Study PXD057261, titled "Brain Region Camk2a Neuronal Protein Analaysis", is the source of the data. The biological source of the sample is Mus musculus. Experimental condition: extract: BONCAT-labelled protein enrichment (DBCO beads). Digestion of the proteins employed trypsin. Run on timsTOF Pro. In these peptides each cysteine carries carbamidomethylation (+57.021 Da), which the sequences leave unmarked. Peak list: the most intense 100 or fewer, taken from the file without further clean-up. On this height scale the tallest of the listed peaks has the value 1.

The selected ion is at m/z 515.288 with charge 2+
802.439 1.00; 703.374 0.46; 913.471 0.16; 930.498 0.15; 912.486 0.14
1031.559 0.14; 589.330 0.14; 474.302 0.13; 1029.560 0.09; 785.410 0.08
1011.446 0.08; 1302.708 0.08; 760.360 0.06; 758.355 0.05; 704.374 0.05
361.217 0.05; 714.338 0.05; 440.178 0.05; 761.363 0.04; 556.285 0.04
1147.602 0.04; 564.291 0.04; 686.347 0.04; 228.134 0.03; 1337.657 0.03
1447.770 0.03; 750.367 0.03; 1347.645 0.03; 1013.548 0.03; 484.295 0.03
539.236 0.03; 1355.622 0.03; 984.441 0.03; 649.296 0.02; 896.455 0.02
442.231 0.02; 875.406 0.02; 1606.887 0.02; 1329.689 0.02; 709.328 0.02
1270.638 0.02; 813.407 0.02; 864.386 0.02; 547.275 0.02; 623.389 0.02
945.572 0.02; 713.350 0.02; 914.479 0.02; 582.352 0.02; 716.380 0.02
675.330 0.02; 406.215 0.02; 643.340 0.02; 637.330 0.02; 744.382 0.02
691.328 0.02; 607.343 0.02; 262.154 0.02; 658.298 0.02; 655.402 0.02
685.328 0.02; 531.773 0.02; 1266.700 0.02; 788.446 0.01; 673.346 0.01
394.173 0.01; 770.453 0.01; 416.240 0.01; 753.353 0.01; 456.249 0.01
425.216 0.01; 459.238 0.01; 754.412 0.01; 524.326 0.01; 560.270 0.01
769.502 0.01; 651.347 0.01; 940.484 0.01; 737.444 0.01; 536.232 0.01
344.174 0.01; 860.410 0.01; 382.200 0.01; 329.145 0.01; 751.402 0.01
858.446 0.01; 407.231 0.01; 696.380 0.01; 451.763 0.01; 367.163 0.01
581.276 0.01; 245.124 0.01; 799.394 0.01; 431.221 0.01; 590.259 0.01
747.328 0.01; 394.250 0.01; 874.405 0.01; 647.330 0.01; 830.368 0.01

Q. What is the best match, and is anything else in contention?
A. VQVNDIVSR
Assignment confidence: confident

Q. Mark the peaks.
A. b2 (228.134); y2-17 (245.124); y2 (262.154); internal-VND (329.145); y3 (361.217); internal-VNDI (442.231); y4 (474.302); y5 (589.330); b6-18 (651.347); y6-17 (686.347); y6 (703.374); y6+i (704.374); b7-17 (751.402); y7-17 (785.410); y7 (802.439); y8-18 (912.486); y8-17 (913.471); y8-17+i (914.479); y8 (930.498); precursor (1029.560)

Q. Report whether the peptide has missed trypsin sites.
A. There are none.

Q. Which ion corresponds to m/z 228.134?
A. It is b2 at m/z 228.134: the first 2 residues (VQ), charge 1+.